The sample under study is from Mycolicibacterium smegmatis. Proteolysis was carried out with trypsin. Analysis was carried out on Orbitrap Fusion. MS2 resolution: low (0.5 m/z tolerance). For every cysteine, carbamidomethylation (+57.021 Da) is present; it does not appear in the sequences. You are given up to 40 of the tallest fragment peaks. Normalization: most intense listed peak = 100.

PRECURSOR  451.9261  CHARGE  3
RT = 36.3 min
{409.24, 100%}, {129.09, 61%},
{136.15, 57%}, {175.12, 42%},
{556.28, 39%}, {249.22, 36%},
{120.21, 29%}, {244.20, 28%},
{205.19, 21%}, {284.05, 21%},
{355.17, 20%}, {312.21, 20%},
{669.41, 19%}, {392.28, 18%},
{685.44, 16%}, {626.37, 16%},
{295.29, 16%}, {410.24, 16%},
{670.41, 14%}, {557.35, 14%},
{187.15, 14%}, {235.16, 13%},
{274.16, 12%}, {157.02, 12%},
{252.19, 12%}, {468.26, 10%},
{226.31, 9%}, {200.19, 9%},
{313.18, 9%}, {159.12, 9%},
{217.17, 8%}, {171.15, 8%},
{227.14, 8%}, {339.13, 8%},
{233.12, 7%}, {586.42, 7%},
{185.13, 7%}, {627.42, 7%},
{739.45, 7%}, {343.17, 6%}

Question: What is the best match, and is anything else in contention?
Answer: AKLGESVLFPHR [very strong]

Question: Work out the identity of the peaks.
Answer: 120.21 -> F immonium, 175.12 -> y1, 200.19 -> b2, 205.19 -> y3^2, 295.29 -> b3-H2O or y2-NH3, 312.21 -> y2, 343.17 -> b7^2, 409.24 -> y3, 410.24 -> y3 isotope, 556.28 -> y4, 557.35 -> y4 isotope, 586.42 -> b6, 669.41 -> y5, 685.44 -> b7

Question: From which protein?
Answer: 3-hydroxyacyl-CoA dehydrogenase (MSMEG_0216, A0QNZ3), residues 217 to 228; number of other genes with the same peptide: 1.

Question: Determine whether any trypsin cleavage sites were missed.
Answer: Yes; the enzyme missed 1, after K2.

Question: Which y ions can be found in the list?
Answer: y1, y2, y3, y4 and y5.

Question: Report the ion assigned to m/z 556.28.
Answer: Identity of m/z 556.28: y4 - the last 4 residues (FPHR), charge 1+.